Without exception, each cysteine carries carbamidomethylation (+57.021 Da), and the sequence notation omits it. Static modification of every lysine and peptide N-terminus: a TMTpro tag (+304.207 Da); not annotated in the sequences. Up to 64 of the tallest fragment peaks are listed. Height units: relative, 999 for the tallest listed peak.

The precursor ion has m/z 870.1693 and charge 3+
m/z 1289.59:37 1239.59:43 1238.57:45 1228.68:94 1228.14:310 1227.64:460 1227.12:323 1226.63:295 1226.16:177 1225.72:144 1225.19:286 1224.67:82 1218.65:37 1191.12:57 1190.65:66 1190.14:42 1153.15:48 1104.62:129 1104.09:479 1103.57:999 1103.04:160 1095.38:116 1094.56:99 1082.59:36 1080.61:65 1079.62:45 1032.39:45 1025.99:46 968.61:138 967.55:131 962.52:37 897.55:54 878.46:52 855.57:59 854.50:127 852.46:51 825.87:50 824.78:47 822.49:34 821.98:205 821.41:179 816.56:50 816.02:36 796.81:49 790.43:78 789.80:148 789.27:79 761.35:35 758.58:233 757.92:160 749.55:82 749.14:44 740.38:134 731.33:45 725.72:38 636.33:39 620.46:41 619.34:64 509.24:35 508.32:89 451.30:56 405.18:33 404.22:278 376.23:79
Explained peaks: 376.23 a1 | 404.22 b1 | 405.18 b1+i | 740.38 y7-17 | 757.92 y11^2 | 816.56 b4 | 821.41 b8^2 | 854.50 y8 | 855.57 y8+i | 967.55 y9 | 1082.59 y10 | 1103.57 y16^2
Top candidate: VPWEYDKDLPVVLLTGR, 99%
Mods: only the fixed ones
Chemical formula: C110[13C]14H196N24[15N]4O32
Calculated monoisotopic mass: 2607.4922 Da
Precursor mass error: -2.3 ppm
Explained intensity: 29%
Bond coverage: 6 of 16
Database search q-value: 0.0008
Protein match: Uncharacterized protein (KY5_6372, A0A291QHV7)
Protein's organism: Streptomyces formicae
Observed mass: 2607.486 Da
Residues the ladder does not order: P2-E4, Y5-D6, P10-R17

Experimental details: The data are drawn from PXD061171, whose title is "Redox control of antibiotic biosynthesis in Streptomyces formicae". Taxon: Streptomyces formicae. Recorded for this sample: material: whole-cell biomass; medium: SFM agar; time: 5 days growth. Proteolytic enzyme: trypsin. The instrument was Orbitrap Eclipse, and the fragmentation method was CID. Expect fragment mass errors of up to 0.5 m/z.